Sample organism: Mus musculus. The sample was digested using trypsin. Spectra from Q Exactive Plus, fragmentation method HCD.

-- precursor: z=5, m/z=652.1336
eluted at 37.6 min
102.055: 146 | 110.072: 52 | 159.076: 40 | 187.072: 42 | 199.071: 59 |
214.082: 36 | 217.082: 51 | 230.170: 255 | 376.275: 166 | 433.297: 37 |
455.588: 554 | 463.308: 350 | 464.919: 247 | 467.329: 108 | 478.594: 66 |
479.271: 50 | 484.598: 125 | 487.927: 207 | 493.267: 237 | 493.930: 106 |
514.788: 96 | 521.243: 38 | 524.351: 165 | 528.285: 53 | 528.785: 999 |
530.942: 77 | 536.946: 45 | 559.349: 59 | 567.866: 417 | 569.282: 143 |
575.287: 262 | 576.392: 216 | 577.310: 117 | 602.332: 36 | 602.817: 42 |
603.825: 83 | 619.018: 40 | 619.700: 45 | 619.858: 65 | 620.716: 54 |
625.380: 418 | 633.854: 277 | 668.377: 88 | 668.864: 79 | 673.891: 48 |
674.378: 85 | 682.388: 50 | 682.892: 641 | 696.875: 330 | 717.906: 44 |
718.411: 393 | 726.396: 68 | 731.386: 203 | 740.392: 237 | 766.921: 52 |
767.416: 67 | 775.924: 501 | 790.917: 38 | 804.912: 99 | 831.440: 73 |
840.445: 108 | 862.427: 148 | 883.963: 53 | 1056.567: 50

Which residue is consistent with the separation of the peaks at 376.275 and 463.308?
The spacing of 87.033 matches serine (S), whose residue mass is 87.032.

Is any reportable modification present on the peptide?
Yes. On the peptide: a TMT 6/10/11-plex tag on the N-terminus, phosphorylation on S11, a TMT 6/10/11-plex tag on K21 and a TMT 6/10/11-plex tag on K24.

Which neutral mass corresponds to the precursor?
Multiplying (m/z − 1.00728) by 5 gives a neutral mass of 3255.632 Da.

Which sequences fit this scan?
1. [TMT6plex]-TARPNSEAPLS[Phospho]GSEDADDSNK[TMT6plex]LSK[TMT6plex] - 0.90
2. [TMT6plex]-TARPNSEAPLSGS[Phospho]EDADDSNK[TMT6plex]LSK[TMT6plex] - 0.10

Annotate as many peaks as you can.
- immonium E, 102.055
- internal DA-CO, 159.076
- internal DA, 187.072
- internal SE-H2O, 199.071
- internal SE, 217.082
- tag ion, 230.170
- y1, 376.275
- y2, 463.308
- y4++, 467.329
- b7++, 493.267
- y5++, 524.351
- b8++, 528.785
- y6-NH3++, 559.349
- y6++, 567.866
- y3, 576.392
- b9++, 577.310
- y7++, 625.380
- b10++, 633.854
- y8-H2O++, 673.891
- y8-NH3++, 674.378
- y8++, 682.892
- b12-H3PO4++, 696.875
- y9++, 718.411
- b13-H3PO4++, 740.392
- y10-H2O++, 766.921
- y10-NH3++, 767.416
- y10++, 775.924
- b14-H3PO4++, 804.912
- y11-H2O++, 831.440
- y11++, 840.445
- b15-H3PO4++, 862.427
- y12++, 883.963
- b8, 1056.567

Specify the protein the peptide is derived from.
Eukaryotic translation initiation factor 5B (Eif5b, Q05D44), residues 127 to 150.

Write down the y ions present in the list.
y1, y2, y3, y4, y5, y6, y7, y8, y9, y10, y11 and y12.

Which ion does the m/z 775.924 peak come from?
The ion y10++ accounts for m/z 775.924: the last 10 residues (DADDSNKLSK), charge 2+.